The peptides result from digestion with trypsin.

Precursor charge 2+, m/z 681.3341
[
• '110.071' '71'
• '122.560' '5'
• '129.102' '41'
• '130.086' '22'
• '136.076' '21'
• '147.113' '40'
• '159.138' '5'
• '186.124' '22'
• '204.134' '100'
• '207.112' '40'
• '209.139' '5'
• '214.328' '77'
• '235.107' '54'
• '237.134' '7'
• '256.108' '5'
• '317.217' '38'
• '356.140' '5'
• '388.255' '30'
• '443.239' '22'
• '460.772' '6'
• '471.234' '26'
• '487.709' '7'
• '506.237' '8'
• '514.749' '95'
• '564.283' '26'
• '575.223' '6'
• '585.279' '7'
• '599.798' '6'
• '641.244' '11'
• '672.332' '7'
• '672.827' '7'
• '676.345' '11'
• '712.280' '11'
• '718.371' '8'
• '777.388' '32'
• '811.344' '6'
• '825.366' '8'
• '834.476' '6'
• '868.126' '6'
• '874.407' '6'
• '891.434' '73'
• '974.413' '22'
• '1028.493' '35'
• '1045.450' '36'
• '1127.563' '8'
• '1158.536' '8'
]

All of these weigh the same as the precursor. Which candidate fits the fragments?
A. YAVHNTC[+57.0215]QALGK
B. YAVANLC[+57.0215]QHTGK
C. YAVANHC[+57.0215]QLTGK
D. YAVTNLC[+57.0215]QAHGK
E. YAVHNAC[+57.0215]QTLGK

Answer: A
Matches (b and y ions) = 19 for A, 9 for B, 9 for C, 9 for D and 15 for E.

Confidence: confident
Fragment assignments:
mz,ion
110.07,imm H
129.10,y1-H2O+
130.09,y1-NH3+
136.08,imm Y
147.11,y1+
186.12,y2-H2O+
204.13,y2+
207.11,a2+
209.14,int VH-CO
235.11,b2+
237.13,int VH
317.22,y3+
388.26,y4+
443.24,a4+
471.23,b4+
487.71,b8++
506.24,y9-NH3++
514.75,y9++
564.28,y10++
585.28,b5+
599.80,y11++
672.33,parent-H2O++
672.83,parent-NH3++
676.35,y6+
777.39,y7+
874.41,y8-NH3+
891.43,y8+
974.41,b8+
1028.49,y9+
1045.45,b9+
1127.56,y10+
1158.54,b10+